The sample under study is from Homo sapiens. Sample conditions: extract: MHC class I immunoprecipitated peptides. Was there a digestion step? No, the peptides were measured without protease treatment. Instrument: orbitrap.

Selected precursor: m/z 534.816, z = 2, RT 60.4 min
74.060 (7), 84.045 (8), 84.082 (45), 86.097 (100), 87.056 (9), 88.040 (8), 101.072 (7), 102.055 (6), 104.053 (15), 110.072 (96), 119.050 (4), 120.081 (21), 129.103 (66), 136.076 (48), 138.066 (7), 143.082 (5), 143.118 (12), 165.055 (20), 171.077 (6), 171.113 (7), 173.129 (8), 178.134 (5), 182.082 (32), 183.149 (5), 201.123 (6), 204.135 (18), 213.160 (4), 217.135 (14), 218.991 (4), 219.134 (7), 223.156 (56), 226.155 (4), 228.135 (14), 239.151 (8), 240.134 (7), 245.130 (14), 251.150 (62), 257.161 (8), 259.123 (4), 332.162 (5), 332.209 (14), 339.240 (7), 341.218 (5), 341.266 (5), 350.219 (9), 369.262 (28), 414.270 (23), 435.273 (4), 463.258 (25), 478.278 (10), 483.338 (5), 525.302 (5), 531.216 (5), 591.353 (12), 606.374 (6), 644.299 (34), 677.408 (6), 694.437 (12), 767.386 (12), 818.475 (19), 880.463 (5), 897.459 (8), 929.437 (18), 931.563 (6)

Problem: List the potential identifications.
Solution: HLVQKPFSL
Certainty: 99%
Alternative assignments: none

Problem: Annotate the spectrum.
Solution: 84.045: Imm-Q-NH3 | 84.082: Imm-K-NH3 | 86.097: Imm-L/I | 101.072: Imm-Q | 110.072: Imm-H | 120.081: Imm-F | 201.123: y2-H2O | 213.160: LV internal | 217.135: PF-CO internal | 219.134: y2 | 223.156: a2 | 226.155: KP internal | 228.135: VQ internal | 245.130: PF internal | 251.150: b2 | 257.161: QK internal | 332.162: PFS internal | 332.209: b3-H2O | 341.218: LVQ internal | 350.219: b3 | 463.258: y4 | 478.278: b4 | 591.353: y5 | 606.374: b5 | 818.475: y7 | 931.563: y8

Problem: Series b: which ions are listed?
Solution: b2, b3, b4 and b5.

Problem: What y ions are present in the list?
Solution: y2, y4, y5, y7 and y8.

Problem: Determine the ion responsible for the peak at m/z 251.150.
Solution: The ion b2 accounts for m/z 251.150: the first 2 residues (HL), charge 1+.

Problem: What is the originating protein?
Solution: FAST kinase domain-containing protein 4 (TBRG4, Q969Z0), residues 282 to 290.